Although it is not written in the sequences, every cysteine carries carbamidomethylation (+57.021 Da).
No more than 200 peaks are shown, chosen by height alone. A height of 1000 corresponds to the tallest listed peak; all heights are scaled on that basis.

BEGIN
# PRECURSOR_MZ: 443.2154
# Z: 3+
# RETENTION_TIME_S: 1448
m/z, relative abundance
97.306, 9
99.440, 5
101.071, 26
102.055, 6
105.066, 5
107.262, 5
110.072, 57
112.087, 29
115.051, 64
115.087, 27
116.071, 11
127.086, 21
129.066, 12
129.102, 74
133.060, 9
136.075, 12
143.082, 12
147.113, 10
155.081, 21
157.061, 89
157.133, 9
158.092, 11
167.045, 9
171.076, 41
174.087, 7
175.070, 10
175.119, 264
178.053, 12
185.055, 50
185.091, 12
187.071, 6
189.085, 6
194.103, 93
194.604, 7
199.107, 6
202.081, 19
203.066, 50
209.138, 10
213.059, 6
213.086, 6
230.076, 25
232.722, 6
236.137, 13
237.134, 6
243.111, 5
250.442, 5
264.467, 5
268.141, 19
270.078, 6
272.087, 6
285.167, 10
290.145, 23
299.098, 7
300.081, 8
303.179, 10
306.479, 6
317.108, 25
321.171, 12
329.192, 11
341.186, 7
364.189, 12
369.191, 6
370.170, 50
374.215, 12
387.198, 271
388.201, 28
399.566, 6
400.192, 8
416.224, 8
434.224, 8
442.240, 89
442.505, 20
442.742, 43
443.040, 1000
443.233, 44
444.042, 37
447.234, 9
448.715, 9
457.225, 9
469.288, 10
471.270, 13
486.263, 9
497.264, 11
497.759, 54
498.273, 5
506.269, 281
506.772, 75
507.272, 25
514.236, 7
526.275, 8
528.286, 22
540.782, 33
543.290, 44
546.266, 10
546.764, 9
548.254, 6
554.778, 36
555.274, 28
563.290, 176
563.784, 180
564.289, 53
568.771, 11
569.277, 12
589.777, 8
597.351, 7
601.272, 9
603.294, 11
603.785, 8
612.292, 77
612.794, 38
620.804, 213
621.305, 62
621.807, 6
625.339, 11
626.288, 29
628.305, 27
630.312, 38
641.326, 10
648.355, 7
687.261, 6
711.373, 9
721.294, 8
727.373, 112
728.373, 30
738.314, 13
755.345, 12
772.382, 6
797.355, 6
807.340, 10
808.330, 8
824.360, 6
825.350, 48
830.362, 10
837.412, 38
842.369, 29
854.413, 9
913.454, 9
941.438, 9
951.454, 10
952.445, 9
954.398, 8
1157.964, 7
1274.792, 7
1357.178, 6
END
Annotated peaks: 175.12 y1; 290.15 y2; 387.20 y3; 194.10 y3^2+; 486.26 y4; 543.29 y5; 727.37 y7; 364.19 y7^2+; 506.27 y9^2+; 563.78 y10^2+; 620.80 y11^2+; 202.08 b2; 317.11 b3; 601.27 b5; 842.37 b8; 941.44 b9; 158.09 y1-NH3; 369.19 y3-H2O; 370.17 y3-NH3; 497.26 y9-H2O^2+; 497.76 y9-NH3^2+; 554.78 y10-H2O^2+; 612.29 y11-NH3^2+; 185.06 b2-NH3; 299.10 b3-H2O; 300.08 b3-NH3; 824.36 b8-H2O; 825.35 b8-NH3; 174.09 a2; 185.09 int. PS; 213.09 int. PD; 230.08 int. NN[Deamidated]; 285.17 int. QR; 400.19 int. N[Deamidated]QR; 514.24 int. NN[Deamidated]QR; 101.07 imm Q; 112.09 imm R-NH3; 194.60 y3^2+ iso1; 388.20 y3 iso1; 506.77 y9^2+ iso1; 507.27 y9^2+ iso2; 555.27 y10-H2O^2+ iso1; 564.29 y10^2+ iso1; 612.79 y11-NH3^2+ iso1; 621.31 y11^2+ iso1; 621.81 y11^2+ iso2; 728.37 y7 iso1
Interpretation: SNN[Deamidated]QRPSGVPDR (prob. 70%); SN[Deamidated]NQRPSGVPDR (prob. 30%)

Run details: The sample was prepared from Homo sapiens. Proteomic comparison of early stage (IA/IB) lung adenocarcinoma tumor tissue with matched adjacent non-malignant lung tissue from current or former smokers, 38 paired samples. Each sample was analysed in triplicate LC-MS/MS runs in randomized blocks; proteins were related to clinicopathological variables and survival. The sample: material: lung tissue; clinical group: lung adenocarcinoma tumor; method: nanoLC-MS/MS, Q Exactive Plus, data-dependent, label-free. MS/MS fragmentation: HCD.